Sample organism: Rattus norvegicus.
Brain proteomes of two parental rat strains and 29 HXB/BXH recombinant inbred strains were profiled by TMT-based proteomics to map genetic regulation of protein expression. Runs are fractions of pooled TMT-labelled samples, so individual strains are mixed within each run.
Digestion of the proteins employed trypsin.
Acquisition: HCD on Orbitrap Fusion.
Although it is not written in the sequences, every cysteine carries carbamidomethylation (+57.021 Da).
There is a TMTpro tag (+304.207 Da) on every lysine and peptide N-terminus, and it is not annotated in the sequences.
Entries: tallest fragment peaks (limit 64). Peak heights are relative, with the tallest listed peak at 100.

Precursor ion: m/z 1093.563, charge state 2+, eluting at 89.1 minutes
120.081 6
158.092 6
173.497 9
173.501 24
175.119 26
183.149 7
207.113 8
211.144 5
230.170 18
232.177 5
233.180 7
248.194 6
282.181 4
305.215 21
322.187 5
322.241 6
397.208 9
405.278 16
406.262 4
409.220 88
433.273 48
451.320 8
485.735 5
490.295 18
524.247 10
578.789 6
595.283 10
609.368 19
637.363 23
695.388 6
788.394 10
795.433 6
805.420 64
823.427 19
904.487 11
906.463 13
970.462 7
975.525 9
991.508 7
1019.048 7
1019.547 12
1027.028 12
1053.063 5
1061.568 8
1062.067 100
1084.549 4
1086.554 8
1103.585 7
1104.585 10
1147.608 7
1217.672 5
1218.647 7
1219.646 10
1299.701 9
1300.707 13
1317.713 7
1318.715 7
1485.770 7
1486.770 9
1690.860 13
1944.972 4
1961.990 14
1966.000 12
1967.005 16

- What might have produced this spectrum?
  QGFGEM(ox)LQAVPLADSFR
ID confidence: 0.99

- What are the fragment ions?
  y1 +R (175.119) | y2 +F (322.187) | y3 +S (409.220) | y4 +D (524.247) | y5 +A (595.283) | y7 +PL (805.420) | y8 +V (904.487) | y9 +A (975.525) | y10 +Q (1103.585) | b1 +Q (433.273) | b2 +G (490.295) | b3 +F (637.363) | b5 +GE (823.427) | b6 +M(ox) (970.462) | y1-NH3 (158.092) | y7-NH3 (788.394) | y10-NH3 (1086.554) | y12-CH4SO (1299.701) | y14-CH4SO (1485.770) | b6-CH4SO (906.463) | b7-CH4SO (1019.547) | b8-CH4SO (1147.608) | b9-CH4SO (1218.647) | b10-CH4SO (1317.713) | a1 (405.278) | a3 (609.368) | a5 (795.433) | prec-CH4SO 2+ (1061.568) | PL-CO internal (183.149) | PL internal (211.144) | PLA internal (282.181) | PLAD internal (397.208) | Imm-F (120.081) | cleaved tag (305.215) | b9-CH4SO isotope (1219.646) | y12-CH4SO isotope (1300.707) | b10-CH4SO isotope (1318.715) | y14-CH4SO isotope (1486.770)

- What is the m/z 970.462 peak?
  The signal at m/z 970.462 corresponds to b6, namely the first 6 residues (QGFGEM), charge 1+.

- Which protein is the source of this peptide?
  DNA repair nuclease/redox regulator APEX1 (Apex1, P43138), residues 237 to 253.

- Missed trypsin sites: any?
  It has none.